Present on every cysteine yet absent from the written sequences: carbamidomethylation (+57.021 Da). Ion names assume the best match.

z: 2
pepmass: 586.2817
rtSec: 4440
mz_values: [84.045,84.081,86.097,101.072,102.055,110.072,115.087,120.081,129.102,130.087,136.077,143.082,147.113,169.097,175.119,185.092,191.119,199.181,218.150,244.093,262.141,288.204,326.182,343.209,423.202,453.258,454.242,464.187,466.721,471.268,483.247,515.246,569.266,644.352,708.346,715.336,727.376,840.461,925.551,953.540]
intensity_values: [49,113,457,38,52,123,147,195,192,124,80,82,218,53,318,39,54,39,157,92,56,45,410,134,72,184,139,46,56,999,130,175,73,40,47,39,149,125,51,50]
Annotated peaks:
147.11  y1
262.14  y2
708.35  y5
423.20  y6²⁺
466.72  y7²⁺
515.25  y8²⁺
143.08  b2
129.10  y1-H2O
130.09  y1-NH3
483.25  y8-CH4SO²⁺
115.09  a2
84.08  K-NH3 immonium
86.10  L/I immonium
110.07  H immonium
Hits: {"AAPSHWM(ox)LDK": "good, 90%", "AAPSHW(ox)MLDK": "speculative, 10%"}
Positional isomers that this scan does not fully resolve.
Formula: C52H78N14O15S
Bonds covered: 6 of 9
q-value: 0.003
Observed mass: 1170.549 Da
Peptide ends: one end was not made by the enzyme
Stretches of unproven order: W6-L8

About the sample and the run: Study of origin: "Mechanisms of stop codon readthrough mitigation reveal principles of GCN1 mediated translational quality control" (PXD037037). The study covers Caenorhabditis elegans and Homo sapiens. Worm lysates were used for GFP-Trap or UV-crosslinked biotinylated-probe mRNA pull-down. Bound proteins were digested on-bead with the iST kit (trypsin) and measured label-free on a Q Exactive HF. Digestion was done with trypsin. The instrument in this experiment was Q Exactive HF; ions were fragmented by HCD.